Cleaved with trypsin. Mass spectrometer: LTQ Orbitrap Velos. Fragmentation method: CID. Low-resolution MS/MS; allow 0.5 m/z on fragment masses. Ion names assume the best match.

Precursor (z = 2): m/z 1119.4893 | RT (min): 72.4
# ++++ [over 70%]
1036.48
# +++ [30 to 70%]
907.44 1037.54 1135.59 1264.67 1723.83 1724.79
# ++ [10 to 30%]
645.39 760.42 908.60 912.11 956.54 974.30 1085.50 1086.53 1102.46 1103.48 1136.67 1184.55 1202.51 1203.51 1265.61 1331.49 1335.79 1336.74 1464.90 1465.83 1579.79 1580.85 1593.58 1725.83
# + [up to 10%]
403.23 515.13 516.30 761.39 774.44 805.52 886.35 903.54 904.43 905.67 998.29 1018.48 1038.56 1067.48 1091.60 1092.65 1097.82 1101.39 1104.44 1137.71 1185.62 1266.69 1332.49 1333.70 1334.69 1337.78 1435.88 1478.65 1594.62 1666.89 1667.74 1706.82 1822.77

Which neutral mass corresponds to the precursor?
M = (m/z − 1.00728) × 2 = 2236.964 Da.

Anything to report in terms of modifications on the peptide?
Nope.

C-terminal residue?
R (arginine).

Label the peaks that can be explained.
403.23: y3 +VER
516.30: y4 +L
645.39: y5 +E
760.42: y6 +D
907.44: y7 +F
1036.48: y8 +E
1135.59: y9 +V
1264.67: y10 +E
1335.79: y11 +A
1464.90: y12 +E
1579.79: y13 +D
1666.89: y14 +S
1723.83: y15 +G
1822.77: y16 +V
912.11: y16(2+)
515.13: b6
774.44: b9 +GSD
974.30: b11 +EA
1103.48: b12 +E
1202.51: b13 +V
1331.49: b14 +E
1478.65: b15 +F
1593.58: b16 +D
1018.48: y8-H2O
1706.82: y15-NH3
886.35: b10-NH3
956.54: b11-H2O
1085.50: b12-H2O
1184.55: b13-H2O
761.39: y6 M+1
908.60: y7 M+1
1037.54: y8 M+1
1086.53: b12-H2O M+1
1104.44: b12 M+1
1136.67: y9 M+1
1185.62: b13-H2O M+1
1203.51: b13 M+1
1265.61: y10 M+1
1332.49: b14 M+1
1336.74: y11 M+1
1465.83: y12 M+1
1580.85: y13 M+1
1594.62: b16 M+1
1667.74: y14 M+1
1724.79: y15 M+1

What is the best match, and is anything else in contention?
GADGDVGSDEAEVEFDELVER
ID confidence: 99%
Also possible: none in contention

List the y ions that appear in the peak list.
y3, y4, y5, y6, y7, y8, y9, y10, y11, y12, y13, y14, y15 and y16.

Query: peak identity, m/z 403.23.
mz=403.23; ion=y3; description=the last 3 residues (VER), charge 1+